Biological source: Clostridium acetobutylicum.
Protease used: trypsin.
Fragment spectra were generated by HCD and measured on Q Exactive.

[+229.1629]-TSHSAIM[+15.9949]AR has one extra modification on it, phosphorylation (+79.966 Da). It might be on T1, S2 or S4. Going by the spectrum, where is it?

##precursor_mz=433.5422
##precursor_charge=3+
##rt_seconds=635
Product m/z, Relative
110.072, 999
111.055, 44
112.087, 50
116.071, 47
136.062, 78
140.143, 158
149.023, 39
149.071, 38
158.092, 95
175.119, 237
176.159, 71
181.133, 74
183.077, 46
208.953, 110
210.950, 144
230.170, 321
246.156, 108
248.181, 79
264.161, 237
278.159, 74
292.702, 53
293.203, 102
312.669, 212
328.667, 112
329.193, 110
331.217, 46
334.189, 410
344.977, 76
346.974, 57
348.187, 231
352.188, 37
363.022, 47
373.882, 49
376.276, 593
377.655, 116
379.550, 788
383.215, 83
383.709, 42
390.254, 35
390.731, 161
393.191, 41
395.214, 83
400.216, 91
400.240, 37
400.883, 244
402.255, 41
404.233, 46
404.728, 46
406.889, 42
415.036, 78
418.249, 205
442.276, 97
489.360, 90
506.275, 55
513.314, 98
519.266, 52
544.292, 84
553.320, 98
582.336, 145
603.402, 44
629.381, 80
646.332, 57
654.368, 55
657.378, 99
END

Judged by b3²⁺ at 278.159 and b2 at 418.249, the fit is to S4 and not to S2. The ion evidence from b3²⁺ at 278.159, b1 at 331.217 and b2 at 418.249 matches a modified S4 and not a modification on T1. Modification site S4, peptide [+229.1629]-TSHS[+79.9663]AIM[+15.9949]AR.

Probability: 0.99
Fragment annotation:
imm H	110.072
imm R-NH3	112.087
y1-NH3	158.092
y1	175.119
cleaved tag	230.170
y2	246.156
b3²⁺	278.159
b4-H3PO4²⁺	312.669
y3-CH4SO	329.193
b1	331.217
b5-H3PO4²⁺	348.187
a2	390.254
y3	393.191
b2-H2O	400.240
precursor-H3PO4³⁺	400.883
b6-H3PO4²⁺	404.728
b2	418.249
y4-CH4SO	442.276
y4	506.275
y5-CH4SO	513.314
y6-H3PO4	646.332